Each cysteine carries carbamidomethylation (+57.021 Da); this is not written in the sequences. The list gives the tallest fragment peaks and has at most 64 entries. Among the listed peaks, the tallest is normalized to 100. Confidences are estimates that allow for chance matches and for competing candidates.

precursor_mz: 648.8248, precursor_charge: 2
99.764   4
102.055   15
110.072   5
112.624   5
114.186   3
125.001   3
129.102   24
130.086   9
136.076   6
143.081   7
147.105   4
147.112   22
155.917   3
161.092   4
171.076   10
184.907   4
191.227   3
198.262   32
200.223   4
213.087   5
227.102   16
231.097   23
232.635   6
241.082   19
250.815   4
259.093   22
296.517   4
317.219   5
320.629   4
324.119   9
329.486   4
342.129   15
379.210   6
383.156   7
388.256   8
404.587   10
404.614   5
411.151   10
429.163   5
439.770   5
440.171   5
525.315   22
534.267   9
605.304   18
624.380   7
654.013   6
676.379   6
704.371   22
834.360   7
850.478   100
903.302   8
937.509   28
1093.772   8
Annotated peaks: 147.112 = y1 | 317.219 = y3 | 388.256 = y4 | 525.315 = y5 | 624.380 = y6 | 850.478 = y8 | 937.509 = y9 | 259.093 = b2 | 129.102 = y1-H2O | 130.086 = y1-NH3 | 241.082 = b2-H2O | 342.129 = b3-H2O | 429.163 = b4-H2O | 102.055 = a1 | 231.097 = a2 | 143.081 = internal AA | 227.102 = internal PE | 379.210 = internal VHAA | 534.267 = internal PEVHA | 605.304 = internal PEVHAA | 110.072 = immonium H
First choice: EETSPEVHAAVK (confidence 0.99)
Calculated mass: 1295.6357 Da
Precursor mass error: -0.5 ppm
Bond coverage: 8 of 11
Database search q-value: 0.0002
From protein: Putative heterogeneous nuclear ribonucleoprotein (A0A3Q0KF16)
Precursor neutral mass: 1295.635 Da
Stretches of unproven order: P5-E6, A10-V11

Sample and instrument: The biological material was derived from Schistosoma mansoni. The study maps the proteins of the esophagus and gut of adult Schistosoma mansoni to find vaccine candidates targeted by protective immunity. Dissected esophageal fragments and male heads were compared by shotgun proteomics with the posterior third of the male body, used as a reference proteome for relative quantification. Sample details: material: esophageal fragment; time: adult, 45 days after mouse infection. Cleaved with trypsin.